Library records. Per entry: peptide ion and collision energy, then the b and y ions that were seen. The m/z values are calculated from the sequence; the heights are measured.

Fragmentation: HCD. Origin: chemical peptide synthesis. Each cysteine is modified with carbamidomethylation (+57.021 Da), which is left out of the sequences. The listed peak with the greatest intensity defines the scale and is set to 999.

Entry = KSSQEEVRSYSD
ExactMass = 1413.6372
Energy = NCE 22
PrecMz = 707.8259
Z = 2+
peak_mz	rel. int.	annotation
1286.550	856	y(11)
1199.517	346	y(10)
984.427	241	y(8)
944.480	125	b(8)
788.378	176	b(7)
726.342	506	y(6)
689.310	375	b(6)
643.778	164	y(11)(2+)
641.307	998	b(11)(2+)
627.273	230	y(5)
597.791	999	b(10)(2+)
560.267	153	b(5)
516.259	117	b(9)(2+)
471.172	107	y(4)
221.077	158	y(2)
216.134	274	b(2)

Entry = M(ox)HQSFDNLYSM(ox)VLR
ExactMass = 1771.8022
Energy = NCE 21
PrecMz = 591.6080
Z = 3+
peak_mz	rel. int.	annotation
1152.478	25	b(9)
1126.556	5	y(9)
1011.529	14	y(8)
989.415	319	b(8)
897.486	43	y(7)
876.331	433	b(7)
799.853	9	b(13)(2+)
784.402	889	y(6)
762.288	82	b(6)
744.861	3	y(12)(2+)
743.310	29	b(12)(2+)
693.776	27	b(11)(2+)
647.261	40	b(5)
637.316	4	y(10)(2+)
621.339	999	y(5)
620.259	35	b(10)(2+)
576.743	120	b(9)(2+)
563.782	10	y(9)(2+)
534.307	127	y(4)
506.268	28	y(8)(2+)
500.192	31	b(4)
495.211	645	b(8)(2+)
449.247	68	y(7)(2+)
438.669	301	b(7)(2+)
413.160	19	b(3)
392.705	386	y(6)(2+)
387.271	80	y(3)
381.647	53	b(6)(2+)
324.134	4	b(5)(2+)
311.173	148	y(5)(2+)
288.203	89	y(2)
285.102	26	b(2)
267.657	12	y(4)(2+)
250.600	2	b(4)(2+)
175.119	114	y(1)

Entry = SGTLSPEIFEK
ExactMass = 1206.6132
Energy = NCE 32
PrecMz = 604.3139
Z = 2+
peak_mz	rel. int.	annotation
1120.589	13	y(10)
1063.567	29	y(9)
962.519	246	y(8)
849.435	999	y(7)
785.404	6	b(8)
762.403	998	y(6)
672.320	6	b(7)
665.350	63	y(5)
543.277	10	b(6)
536.308	181	y(4)
481.763	4	y(8)(2+)
446.225	54	b(5)
425.221	39	y(7)(2+)
423.224	364	y(3)
381.705	139	y(6)(2+)
359.193	46	b(4)
276.155	91	y(2)
246.108	501	b(3)
147.113	123	y(1)
145.061	77	b(2)

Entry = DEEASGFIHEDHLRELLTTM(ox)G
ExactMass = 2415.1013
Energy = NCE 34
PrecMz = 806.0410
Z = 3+
peak_mz	rel. int.	annotation
1430.694	11	y(12)
1301.652	21	y(11)
1230.491	14	b(11)
1186.625	23	y(10)
1097.524	15	b(19)(2+)
1086.523	35	y(19)(2+)
1049.566	12	y(9)
1047.000	23	b(18)(2+)
1022.002	60	y(18)(2+)
996.477	53	b(17)(2+)
986.483	53	y(17)(2+)
942.967	26	y(16)(2+)
939.935	60	b(16)(2+)
936.482	32	y(8)
914.457	11	y(15)(2+)
883.392	70	b(15)(2+)
840.922	12	y(14)(2+)
818.871	22	b(14)(2+)
784.380	52	y(13)(2+)
736.278	27	b(7)
651.338	15	y(6)
651.330	15	y(11)(2+)
589.210	22	b(6)
538.254	21	y(5)
532.189	15	b(5)
445.157	87	b(4)
425.170	45	y(4)
374.119	399	b(3)
324.122	174	y(3)
245.077	999	b(2)
223.075	384	y(2)

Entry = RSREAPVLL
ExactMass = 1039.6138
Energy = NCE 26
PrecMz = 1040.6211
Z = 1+
peak_mz	rel. int.	annotation
909.526	142	b(8)
796.442	243	b(7)
600.321	852	b(5)
529.284	112	b(4)
441.307	999	y(4)
245.186	137	y(2)

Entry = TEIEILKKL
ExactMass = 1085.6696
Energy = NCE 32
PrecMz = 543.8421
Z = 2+
peak_mz	rel. int.	annotation
985.629	30	y(8)
856.587	377	y(7)
743.503	369	y(6)
699.392	20	b(6)
614.460	211	y(5)
586.308	80	b(5)
501.376	160	y(4)
493.318	45	y(8)(2+)
478.295	18	b(8)(2+)
473.224	146	b(4)
428.797	229	y(7)(2+)
388.292	229	y(3)
372.255	24	y(6)(2+)
344.182	115	b(3)
260.197	231	y(2)
231.098	999	b(2)
132.102	603	y(1)

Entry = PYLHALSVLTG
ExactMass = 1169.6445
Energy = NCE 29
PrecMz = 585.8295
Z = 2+
peak_mz	rel. int.	annotation
994.572	433	b(9)
910.536	10	y(9)
881.488	444	b(8)
797.452	8	y(8)
782.420	228	b(7)
695.388	214	b(6)
582.303	149	b(5)
548.313	264	b(10)(2+)
511.266	81	b(4)
497.790	176	b(9)(2+)
476.271	10	y(5)
441.248	262	b(8)(2+)
391.713	207	b(7)(2+)
389.239	5	y(4)
374.207	42	b(3)
348.197	50	b(6)(2+)
291.655	5	b(5)(2+)
290.171	146	y(3)
261.123	73	b(2)
177.087	999	y(2)

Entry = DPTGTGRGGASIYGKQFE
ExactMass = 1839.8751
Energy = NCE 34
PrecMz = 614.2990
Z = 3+
peak_mz	rel. int.	annotation
1070.522	73	b(12)
1042.520	130	y(9)
957.438	205	b(11)
870.406	113	b(10)
863.431	91	y(17)(2+)
814.905	120	y(16)(2+)
771.367	457	y(6)
764.381	255	y(15)(2+)
735.870	87	y(14)(2+)
685.347	80	y(13)(2+)
608.304	671	y(5)
551.282	250	y(4)
486.245	85	y(8)(2+)
479.223	65	b(11)(2+)
435.707	68	b(10)(2+)
423.187	180	y(3)
386.187	61	y(6)(2+)
314.135	351	b(3)
295.129	423	y(2)
213.087	641	b(2)
148.060	999	y(1)

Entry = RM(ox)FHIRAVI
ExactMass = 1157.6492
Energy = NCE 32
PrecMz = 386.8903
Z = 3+
peak_mz	rel. int.	annotation
855.520	36	y(7)
708.452	175	y(6)
701.355	41	b(5)
588.271	146	b(4)
571.393	999	y(5)
514.285	70	b(8)(2+)
464.750	215	b(7)(2+)
458.309	688	y(4)
451.212	111	b(3)
429.232	327	b(6)(2+)
428.264	21	y(7)(2+)
354.729	167	y(6)(2+)
351.181	16	b(5)(2+)
304.144	114	b(2)
294.639	76	b(4)(2+)
231.170	30	y(2)
132.102	545	y(1)

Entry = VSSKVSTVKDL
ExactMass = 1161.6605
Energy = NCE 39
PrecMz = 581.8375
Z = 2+
peak_mz	rel. int.	annotation
1063.599	167	y(10)
976.567	123	y(9)
889.535	90	y(8)
788.451	160	b(8)
761.440	282	y(7)
689.383	336	b(7)
662.372	382	y(6)
588.335	111	b(6)
575.340	107	y(5)
532.303	181	y(10)(2+)
516.290	180	b(10)(2+)
501.303	499	b(5)
488.787	79	y(9)(2+)
474.292	181	y(4)
445.271	99	y(8)(2+)
402.235	455	b(4)
375.224	999	y(3)
247.129	408	y(2)
187.108	419	b(2)
132.102	186	y(1)

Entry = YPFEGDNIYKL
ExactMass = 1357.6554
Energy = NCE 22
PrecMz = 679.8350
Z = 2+
peak_mz	rel. int.	annotation
1227.568	27	b(10)
1195.599	57	y(10)
1099.473	446	b(9)
1098.547	294	y(9)
951.478	135	y(8)
936.410	270	b(8)
823.326	31	b(7)
822.436	185	y(7)
765.414	21	y(6)
709.283	88	b(6)
650.387	91	y(5)
614.288	71	b(10)(2+)
598.303	999	y(10)(2+)
594.256	15	b(5)
549.777	199	y(9)(2+)
537.234	124	b(4)
536.344	23	y(4)
423.260	152	y(3)
408.192	84	b(3)
261.123	192	b(2)
260.197	315	y(2)
132.102	27	y(1)

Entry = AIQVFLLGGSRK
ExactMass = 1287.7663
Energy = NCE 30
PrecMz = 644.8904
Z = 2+
peak_mz	rel. int.	annotation
1104.652	255	y(10)
976.594	544	y(9)
877.525	999	y(8)
730.457	472	y(7)
672.408	114	b(6)
617.373	523	y(6)
609.372	71	y(11)(2+)
559.324	168	b(5)
552.830	425	y(10)(2+)
504.289	573	y(5)
488.801	74	y(9)(2+)
447.267	118	y(4)
439.266	25	y(8)(2+)
412.255	263	b(4)
313.187	738	b(3)
185.128	228	b(2)
147.113	125	y(1)